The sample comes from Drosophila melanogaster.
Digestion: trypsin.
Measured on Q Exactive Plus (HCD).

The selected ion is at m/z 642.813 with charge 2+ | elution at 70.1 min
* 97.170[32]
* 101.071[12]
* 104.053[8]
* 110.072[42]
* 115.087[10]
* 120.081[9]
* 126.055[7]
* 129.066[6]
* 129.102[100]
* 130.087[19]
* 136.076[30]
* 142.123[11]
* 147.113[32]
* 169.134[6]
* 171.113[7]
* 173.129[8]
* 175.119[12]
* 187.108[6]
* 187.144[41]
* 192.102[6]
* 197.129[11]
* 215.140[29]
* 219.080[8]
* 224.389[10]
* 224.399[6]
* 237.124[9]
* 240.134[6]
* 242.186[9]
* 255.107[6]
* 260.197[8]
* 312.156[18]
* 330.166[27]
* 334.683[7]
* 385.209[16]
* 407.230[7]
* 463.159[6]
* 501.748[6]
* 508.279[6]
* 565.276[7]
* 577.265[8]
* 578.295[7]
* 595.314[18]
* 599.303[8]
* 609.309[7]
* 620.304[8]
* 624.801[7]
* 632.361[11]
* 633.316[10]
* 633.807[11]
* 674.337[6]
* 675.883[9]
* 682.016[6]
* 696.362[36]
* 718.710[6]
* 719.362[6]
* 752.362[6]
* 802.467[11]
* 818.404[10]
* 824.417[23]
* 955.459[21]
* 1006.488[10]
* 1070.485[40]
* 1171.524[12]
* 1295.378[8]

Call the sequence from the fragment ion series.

The precursor sits at m/z 642.813 with charge 2+, so the neutral mass is 1283.611 Da.

y ions in order from the C-terminus, measured from water plus a proton (19.018):
y1 147.113: +128.095 = K
y2 260.197: +113.084 = L/I
y3 407.230: +147.033 = M(+15.99)
y4 508.279: +101.049 = T
y5 595.314: +87.035 = S
y6 696.362: +101.048 = T
y7 824.417: +128.055 = Q
y8 955.459: +131.042 = M
y9 1070.485: +115.026 = D
y10 1171.524: +101.039 = T
Beyond the last y ion, up to the whole peptide (MH+): 113.09 = L/I

In the b series, reading runs from the N-terminus and begins at a proton (1.007):
b2 215.140: +214.133 = a gap that fits L/I + T (order open)
b3 330.166: +115.026 = D

This spectrum was matched to LTDMQTSTM[+15.9949]IK, which has a computed mass of 1283.610 Da. These steps cannot tell L from I.

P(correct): 99%
Fragment ions:
* 101.071 = imm. Q
* 104.053 = imm. M
* 129.102 = y1-H2O
* 130.087 = y1-NH3
* 147.113 = y1
* 187.144 = a2
* 197.129 = b2-H2O
* 215.140 = b2
* 242.186 = y2-H2O
* 260.197 = y2
* 312.156 = b3-H2O
* 330.166 = b3
* 407.230 = y3
* 508.279 = y4
* 577.265 = y10-H2O^2
* 595.314 = y5
* 632.361 = y6-CH4SO
* 633.807 = precursor-H2O^2
* 696.362 = y6
* 824.417 = y7
* 955.459 = y8
* 1006.488 = y9-CH4SO
* 1070.485 = y9
* 1171.524 = y10